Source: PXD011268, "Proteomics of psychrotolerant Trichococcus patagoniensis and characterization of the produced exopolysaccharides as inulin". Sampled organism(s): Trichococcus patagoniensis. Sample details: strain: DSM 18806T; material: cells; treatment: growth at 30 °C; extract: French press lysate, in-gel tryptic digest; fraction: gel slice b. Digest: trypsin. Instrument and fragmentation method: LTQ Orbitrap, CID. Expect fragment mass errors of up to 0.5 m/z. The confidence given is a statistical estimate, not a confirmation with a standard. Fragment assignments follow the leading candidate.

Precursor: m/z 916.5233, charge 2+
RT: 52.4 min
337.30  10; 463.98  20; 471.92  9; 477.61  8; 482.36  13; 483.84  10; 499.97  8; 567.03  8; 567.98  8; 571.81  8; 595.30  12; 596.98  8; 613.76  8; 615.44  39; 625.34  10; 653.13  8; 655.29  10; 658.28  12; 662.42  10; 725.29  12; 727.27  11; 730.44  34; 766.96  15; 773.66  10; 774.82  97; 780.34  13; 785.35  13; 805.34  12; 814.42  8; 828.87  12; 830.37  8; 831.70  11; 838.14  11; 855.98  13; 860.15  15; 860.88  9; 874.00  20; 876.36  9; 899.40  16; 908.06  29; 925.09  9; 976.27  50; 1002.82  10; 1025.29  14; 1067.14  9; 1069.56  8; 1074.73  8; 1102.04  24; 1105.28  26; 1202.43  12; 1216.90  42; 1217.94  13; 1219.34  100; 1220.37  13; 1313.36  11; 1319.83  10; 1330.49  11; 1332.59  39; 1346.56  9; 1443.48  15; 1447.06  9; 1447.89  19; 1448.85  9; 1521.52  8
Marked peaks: 615.44 y5; 730.44 y6; 976.27 y8; 1105.28 y9; 1219.34 y10; 1332.59 y11; 774.82 y13++; 499.97 b5; 727.27 b7; 1330.49 b12; 1443.48 b13; 1202.43 y10-NH3; 838.14 b8-H2O; 1313.36 b12-NH3; 471.92 a5; 1220.37 y10 isotope
Peptide call: LGITDINEFVDILNKK
Confidence: 0.90
Mods: none; Molecular formula: C83H138N20O26; Calculated monoisotopic mass: 1831.0091 Da; Precursor error: +12.5 ppm; Matched intensity: 45%; Bond coverage: 9 of 15; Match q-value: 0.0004; Organism: Trichococcus patagoniensis; Precursor neutral mass: 1831.032 Da; Order not fixed by the main ion series: L1-I3, T4-D5, F9-V10, N14-K16